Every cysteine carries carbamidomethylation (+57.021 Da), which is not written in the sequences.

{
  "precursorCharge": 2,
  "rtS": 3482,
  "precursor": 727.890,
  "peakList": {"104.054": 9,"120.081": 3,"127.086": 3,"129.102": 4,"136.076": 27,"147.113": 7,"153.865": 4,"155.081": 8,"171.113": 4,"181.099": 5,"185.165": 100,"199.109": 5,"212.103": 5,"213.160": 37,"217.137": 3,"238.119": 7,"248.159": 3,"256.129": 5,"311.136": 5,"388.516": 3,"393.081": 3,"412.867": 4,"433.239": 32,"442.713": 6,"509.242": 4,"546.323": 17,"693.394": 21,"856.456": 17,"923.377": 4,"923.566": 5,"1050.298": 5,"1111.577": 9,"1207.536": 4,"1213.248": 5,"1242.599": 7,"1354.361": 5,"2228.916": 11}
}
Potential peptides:
* VIMGPTYFIGQTK | 0.99
Modified residues: none
Molecular formula: C68H107N15O18S
Bond coverage: 8 of 12
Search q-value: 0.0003
Protein match: ATP-dependent zinc metalloprotease FtsH (ftsH, A0AA87TEG4)
Position in protein: 87-99
Observed mass: 1453.765 Da
Order not fixed by the main ion series: V1-I2, G4-T6, G10-Q11
Matched peaks:
185.165	a2+
213.160	b2+
433.239	y4+
136.076	imm. Y
693.394	y6+
546.323	y5+
856.456	y7+
1111.577	y10+
104.054	imm. M
155.081	int(GP)
238.119	int(GPT-H2O)
147.113	y1+
256.129	int(GPT)
311.136	int(YF)
181.099	int(PT-H2O)
199.109	int(PT)
171.113	int(IG)
509.242	int(PTYF)
129.102	y1-H2O+
127.086	int(GP-CO)
248.159	y2+
120.081	imm. F

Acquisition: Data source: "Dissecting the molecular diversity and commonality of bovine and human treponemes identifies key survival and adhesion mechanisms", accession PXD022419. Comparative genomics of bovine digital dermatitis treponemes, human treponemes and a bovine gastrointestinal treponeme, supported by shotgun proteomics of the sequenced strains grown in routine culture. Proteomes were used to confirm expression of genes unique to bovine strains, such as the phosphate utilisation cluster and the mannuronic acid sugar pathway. Sample conditions: material: cell pellet. Proteins were digested with trypsin. The spectra were recorded on Q Exactive.